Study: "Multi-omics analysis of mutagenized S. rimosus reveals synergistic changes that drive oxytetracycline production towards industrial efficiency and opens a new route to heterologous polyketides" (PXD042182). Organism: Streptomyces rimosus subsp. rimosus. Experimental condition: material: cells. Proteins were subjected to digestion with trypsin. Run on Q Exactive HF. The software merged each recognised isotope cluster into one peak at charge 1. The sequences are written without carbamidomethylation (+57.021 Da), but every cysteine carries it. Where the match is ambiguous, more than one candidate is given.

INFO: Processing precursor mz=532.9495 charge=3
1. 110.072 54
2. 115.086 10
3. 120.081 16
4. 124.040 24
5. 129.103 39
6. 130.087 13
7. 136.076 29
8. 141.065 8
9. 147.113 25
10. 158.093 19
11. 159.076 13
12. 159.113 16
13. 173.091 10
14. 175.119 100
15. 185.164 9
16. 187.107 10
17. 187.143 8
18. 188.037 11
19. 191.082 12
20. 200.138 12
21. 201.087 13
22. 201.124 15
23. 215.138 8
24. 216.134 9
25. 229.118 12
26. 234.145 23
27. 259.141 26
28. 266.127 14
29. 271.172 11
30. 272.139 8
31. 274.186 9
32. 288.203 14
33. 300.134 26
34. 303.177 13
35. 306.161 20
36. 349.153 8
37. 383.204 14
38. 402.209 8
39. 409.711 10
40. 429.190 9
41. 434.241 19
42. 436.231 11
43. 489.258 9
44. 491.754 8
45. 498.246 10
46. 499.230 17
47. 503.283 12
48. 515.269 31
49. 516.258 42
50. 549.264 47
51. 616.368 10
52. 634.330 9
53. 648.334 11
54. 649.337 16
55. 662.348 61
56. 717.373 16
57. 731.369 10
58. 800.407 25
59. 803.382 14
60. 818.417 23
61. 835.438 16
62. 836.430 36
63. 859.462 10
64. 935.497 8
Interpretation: RPEPPGTTVIDTTGR (confident, 99%)
Error: -0.0 ppm | Neutral mass: 1595.827 Da
Peak labels: 175.119 (y1) | 434.241 (y4) | 549.264 (y5) | 662.348 (y6) | 383.204 (b3) | 634.330 (b6) | 836.430 (b8) | 935.497 (b9) | 158.093 (y1-NH3) | 717.373 (b7-H2O) | 818.417 (b8-H2O) | 409.711 (b8-H2O++)